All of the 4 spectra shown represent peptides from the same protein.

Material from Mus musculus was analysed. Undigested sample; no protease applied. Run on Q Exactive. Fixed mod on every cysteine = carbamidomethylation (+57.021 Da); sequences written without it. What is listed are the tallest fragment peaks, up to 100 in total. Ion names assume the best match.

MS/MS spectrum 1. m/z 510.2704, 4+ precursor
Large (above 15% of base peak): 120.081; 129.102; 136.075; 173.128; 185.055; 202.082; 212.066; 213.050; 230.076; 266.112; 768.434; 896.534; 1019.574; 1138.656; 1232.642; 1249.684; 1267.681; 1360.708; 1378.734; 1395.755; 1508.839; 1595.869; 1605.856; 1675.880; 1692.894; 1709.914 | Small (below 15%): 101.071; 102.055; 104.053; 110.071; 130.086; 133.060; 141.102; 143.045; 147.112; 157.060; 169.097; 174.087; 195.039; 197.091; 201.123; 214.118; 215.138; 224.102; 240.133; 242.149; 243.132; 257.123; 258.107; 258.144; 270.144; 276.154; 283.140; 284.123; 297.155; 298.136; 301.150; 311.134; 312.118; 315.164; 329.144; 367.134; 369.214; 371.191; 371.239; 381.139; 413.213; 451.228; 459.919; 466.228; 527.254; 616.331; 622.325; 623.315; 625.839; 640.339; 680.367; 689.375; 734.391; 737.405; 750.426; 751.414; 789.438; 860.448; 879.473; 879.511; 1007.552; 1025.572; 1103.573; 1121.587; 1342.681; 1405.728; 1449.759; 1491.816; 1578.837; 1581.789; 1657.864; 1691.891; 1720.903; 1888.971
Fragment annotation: 147.112 is y1 | 276.154 is y2 | 413.213 is y3 | 527.254 is y4 | 640.339 is y5 | 214.118 is y5^3 | 768.434 is y6 | 896.534 is y7 | 1025.572 is y8 | 1138.656 is y9 | 1395.755 is y11 | 1508.839 is y12 | 1595.869 is y13 | 1709.914 is y14 | 230.076 is b2 | 329.144 is b3 | 129.102 is y1-18 | 130.086 is y1-17 | 258.144 is y2-18 | 622.325 is y5-18 | 623.315 is y5-17 | 750.426 is y6-18 | 751.414 is y6-17 | 1007.552 is y8-18 | 1249.684 is y10-18 | 625.839 is y10-17^2 | 1378.734 is y11-17 | 689.375 is y11-18^2 | 1491.816 is y12-17 | 1578.837 is y13-17 | 789.438 is y13-18^2 | 1691.891 is y14-18 | 1692.894 is y14-17 | 212.066 is b2-18 | 213.050 is b2-17 | 311.134 is b3-18 | 312.118 is b3-17 | 202.082 is a2 | 301.150 is a3 | 173.128 is internal SL-28 | 201.123 is internal SL | 215.138 is internal EL-28 | 242.149 is internal LQ | 243.132 is internal EL | 258.107 is internal QE | 297.155 is internal NSL-18 | 315.164 is internal NSL | 371.191 is internal LQE | 101.071 is Q immonium | 102.055 is E immonium | 110.071 is H immonium
Leading candidate: DNVNSLQELEKKINHEK (prob. 99%)

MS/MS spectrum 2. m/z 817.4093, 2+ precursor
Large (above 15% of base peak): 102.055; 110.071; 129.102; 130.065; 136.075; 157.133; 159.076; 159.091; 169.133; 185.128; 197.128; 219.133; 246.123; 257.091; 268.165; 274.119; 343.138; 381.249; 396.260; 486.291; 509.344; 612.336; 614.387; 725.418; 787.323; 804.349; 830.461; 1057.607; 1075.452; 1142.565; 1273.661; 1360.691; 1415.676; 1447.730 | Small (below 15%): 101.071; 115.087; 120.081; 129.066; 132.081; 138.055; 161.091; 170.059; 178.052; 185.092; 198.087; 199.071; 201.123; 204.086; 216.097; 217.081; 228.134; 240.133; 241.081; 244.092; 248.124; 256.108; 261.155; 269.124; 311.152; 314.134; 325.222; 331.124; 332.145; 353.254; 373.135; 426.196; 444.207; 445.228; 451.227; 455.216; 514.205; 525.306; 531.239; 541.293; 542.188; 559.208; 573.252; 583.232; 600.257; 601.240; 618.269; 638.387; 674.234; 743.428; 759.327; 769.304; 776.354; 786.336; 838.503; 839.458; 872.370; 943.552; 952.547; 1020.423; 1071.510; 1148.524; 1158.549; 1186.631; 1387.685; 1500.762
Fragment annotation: 219.133 is y2 | 486.291 is y5 | 614.387 is y6 | 743.428 is y7 | 830.461 is y8 | 943.552 is y9 | 1186.631 is y11 | 1273.661 is y12 | 1360.691 is y13 | 1447.730 is y14 | 274.119 is b2 | 804.349 is b7 | 1020.423 is b9 | 1148.524 is b10 | 1415.676 is b13 | 201.123 is y2-18 | 725.418 is y7-18 | 256.108 is b2-18 | 343.138 is b3-18 | 559.208 is b5-18 | 674.234 is b6-17 | 786.336 is b7-18 | 787.323 is b7-17 | 246.123 is a2 | 776.354 is a7 | 1387.685 is a13 | 268.165 is internal PVA | 325.222 is internal KPV | 331.124 is internal SEN | 381.249 is internal PVAI | 396.260 is internal KPVA | 444.207 is internal SENL | 102.055 is E immonium | 159.091 is W immonium
Leading candidate: WSSSENLSEKPVAIS (prob. 99%)

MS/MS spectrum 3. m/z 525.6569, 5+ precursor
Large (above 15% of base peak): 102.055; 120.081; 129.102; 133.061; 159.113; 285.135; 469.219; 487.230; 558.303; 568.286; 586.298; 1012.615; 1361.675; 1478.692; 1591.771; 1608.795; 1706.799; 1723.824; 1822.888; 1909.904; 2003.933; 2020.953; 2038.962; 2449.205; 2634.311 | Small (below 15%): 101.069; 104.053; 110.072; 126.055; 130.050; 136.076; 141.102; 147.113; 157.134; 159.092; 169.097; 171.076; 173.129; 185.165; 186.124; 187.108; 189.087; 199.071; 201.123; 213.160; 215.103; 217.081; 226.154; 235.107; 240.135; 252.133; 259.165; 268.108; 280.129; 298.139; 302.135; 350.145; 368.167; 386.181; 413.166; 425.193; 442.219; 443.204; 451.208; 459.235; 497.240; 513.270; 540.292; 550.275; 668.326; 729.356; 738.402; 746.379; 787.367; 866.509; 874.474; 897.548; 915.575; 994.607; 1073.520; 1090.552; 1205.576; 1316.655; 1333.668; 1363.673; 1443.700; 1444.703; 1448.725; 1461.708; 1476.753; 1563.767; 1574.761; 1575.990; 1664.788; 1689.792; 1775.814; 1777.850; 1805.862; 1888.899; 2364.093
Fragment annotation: 133.061 is y1 | 746.379 is y6 | 874.474 is y7 | 1090.552 is y9 | 1205.576 is y10 | 1333.668 is y11 | 1608.795 is y13 | 1723.824 is y14 | 1822.888 is y15 | 2038.962 is y17 | 285.135 is b2 | 386.181 is b3 | 487.230 is b4 | 586.298 is b5 | 729.356 is y6-17 | 1073.520 is y9-17 | 1316.655 is y11-17 | 1444.703 is y12-17 | 1591.771 is y13-17 | 1706.799 is y14-17 | 1805.862 is y15-17 | 2020.953 is y17-18 | 469.219 is b4-18 | 568.286 is b5-18 | 442.219 is b8-18^2 | 459.235 is a4 | 558.303 is a5 | 159.113 is internal SV-28 | 169.097 is internal SV-18 | 173.129 is internal TV-28 | 187.108 is internal SV | 189.087 is internal ES-28 | 199.071 is internal ES-18 | 201.123 is internal TV | 215.103 is internal VD | 217.081 is internal ES | 302.135 is internal SVD | 102.055 is E immonium | 110.072 is H immonium | 120.081 is F immonium
Leading candidate: FHTTVESVDFQKDSEKSRQEIN (prob. 99%)

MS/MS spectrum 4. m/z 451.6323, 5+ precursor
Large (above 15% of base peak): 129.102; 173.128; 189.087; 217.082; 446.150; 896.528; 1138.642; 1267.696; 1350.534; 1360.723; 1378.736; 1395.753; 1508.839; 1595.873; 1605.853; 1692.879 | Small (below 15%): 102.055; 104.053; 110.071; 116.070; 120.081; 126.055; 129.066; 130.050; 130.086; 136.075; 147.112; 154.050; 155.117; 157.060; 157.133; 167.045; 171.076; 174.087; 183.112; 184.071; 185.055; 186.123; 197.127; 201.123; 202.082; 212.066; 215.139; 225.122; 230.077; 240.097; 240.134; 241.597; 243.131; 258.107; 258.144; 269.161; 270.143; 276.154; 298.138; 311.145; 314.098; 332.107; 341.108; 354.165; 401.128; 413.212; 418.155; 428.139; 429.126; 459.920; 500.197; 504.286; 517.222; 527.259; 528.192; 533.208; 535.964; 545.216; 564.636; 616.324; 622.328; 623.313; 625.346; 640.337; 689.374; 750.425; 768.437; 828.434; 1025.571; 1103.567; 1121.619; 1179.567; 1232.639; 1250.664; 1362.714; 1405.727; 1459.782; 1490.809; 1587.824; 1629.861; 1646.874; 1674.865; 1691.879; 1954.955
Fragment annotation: 147.112 is y1 | 276.154 is y2 | 413.212 is y3 | 527.259 is y4 | 640.337 is y5 | 768.437 is y6 | 896.528 is y7 | 1025.571 is y8 | 1138.642 is y9 | 1267.696 is y10 | 1395.753 is y11 | 1508.839 is y12 | 1595.873 is y13 | 217.082 is b2 | 332.107 is b3 | 446.150 is b4 | 545.216 is b5 | 129.102 is y1-18 | 130.086 is y1-17 | 258.144 is y2-18 | 622.328 is y5-18 | 623.313 is y5-17 | 750.425 is y6-18 | 504.286 is y8-18^2 | 1121.619 is y9-17 | 1250.664 is y10-17 | 625.346 is y10-18^2 | 1378.736 is y11-17 | 689.374 is y11-18^2 | 1692.879 is y14-17 | 314.098 is b3-18 | 428.139 is b4-18 | 429.126 is b4-17 | 528.192 is b5-17 | 189.087 is a2 | 418.155 is a4 | 517.222 is a5 | 173.128 is internal SL-28 | 174.087 is internal NS-28 | 183.112 is internal SL-18 | 184.071 is internal NS-18 | 201.123 is internal SL | 202.082 is internal NS | 215.139 is internal EL-28 | 225.122 is internal EL-18 | 230.077 is internal DN | 240.097 is internal QE-18 | 243.131 is internal EL | 258.107 is internal QE | 102.055 is E immonium | 110.071 is H immonium
Leading candidate: SEDNVNSLQELEKKINHEK (prob. 99%)

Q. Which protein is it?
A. Serpin B12 (Serpinb12, Q9D7P9).

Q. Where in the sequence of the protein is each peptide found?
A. FHTTVESVDFQKDSEKSRQEIN (156-177), SEDNVNSLQELEKKINHEK (280-298), DNVNSLQELEKKINHEK (282-298), WSSSENLSEKPVAIS (302-316).

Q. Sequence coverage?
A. 56 of 423 residues covered (13%).